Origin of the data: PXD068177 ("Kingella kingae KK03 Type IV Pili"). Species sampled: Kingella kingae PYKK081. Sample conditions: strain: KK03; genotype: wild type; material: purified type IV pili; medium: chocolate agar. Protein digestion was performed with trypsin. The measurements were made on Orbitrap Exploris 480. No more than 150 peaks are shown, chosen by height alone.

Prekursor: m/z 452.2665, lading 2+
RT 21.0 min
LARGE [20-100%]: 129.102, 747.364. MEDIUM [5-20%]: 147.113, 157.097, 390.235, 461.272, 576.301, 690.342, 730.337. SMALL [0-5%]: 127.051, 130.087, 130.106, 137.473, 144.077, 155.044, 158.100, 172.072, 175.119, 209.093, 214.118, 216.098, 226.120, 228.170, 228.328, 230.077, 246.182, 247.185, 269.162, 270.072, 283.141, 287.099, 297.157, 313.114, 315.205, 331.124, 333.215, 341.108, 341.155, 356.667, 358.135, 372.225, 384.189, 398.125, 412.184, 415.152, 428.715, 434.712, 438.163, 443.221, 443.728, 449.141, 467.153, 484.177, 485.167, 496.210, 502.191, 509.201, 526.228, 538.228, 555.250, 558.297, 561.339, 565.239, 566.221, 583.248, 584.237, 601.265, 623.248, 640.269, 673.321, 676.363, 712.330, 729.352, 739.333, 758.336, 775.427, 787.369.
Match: none found
Precursor neutral mass: 902.518 Da
Seems to contain ions of: GVGNDAGSVK, charge 2, m/z 452.23; its peaks: 147.113 -> y(1), 157.097 -> b(2), 214.118 -> b(3), 246.182 -> y(2), 333.215 -> y(3), 390.235 -> y(4), 461.272 -> y(5), 576.301 -> y(6), 690.342 -> y(7), 747.364 -> y(8)